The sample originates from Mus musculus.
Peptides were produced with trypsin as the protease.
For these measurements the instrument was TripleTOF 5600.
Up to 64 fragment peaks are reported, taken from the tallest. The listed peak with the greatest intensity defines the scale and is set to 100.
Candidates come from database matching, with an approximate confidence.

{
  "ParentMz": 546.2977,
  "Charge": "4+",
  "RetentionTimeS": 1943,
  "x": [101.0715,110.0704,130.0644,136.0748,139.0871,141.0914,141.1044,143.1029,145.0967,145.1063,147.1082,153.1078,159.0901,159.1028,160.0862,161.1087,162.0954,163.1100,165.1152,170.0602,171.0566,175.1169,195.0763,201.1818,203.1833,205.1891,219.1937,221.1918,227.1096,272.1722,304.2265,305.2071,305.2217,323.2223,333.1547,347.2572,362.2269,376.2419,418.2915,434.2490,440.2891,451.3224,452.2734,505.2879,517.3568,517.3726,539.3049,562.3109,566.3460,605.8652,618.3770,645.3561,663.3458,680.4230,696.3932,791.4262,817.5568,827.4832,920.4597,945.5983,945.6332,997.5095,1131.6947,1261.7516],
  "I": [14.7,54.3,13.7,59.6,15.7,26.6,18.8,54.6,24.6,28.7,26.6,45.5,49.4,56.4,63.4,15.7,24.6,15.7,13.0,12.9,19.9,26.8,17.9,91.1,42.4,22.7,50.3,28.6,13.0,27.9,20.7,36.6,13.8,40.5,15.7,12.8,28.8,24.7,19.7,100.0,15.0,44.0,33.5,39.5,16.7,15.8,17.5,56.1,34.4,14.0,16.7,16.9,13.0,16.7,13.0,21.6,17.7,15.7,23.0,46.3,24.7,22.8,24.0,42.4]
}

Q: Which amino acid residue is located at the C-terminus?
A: Arginine [R].

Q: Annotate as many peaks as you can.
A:
101.0715 imm(Q)
159.0901 imm(W)
175.1169 y1+
272.1722 y2+
434.2490 b1+
562.3109 b2+
566.3460 y7++
645.3561 b3-H2O+
696.3932 y9++
791.4262 b4+
817.5568 y4+
920.4597 b5+
945.5983 y6+
1131.6947 y7+

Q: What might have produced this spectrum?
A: (itraq8)-EQTQEMWGALK(itraq8)PR 0.99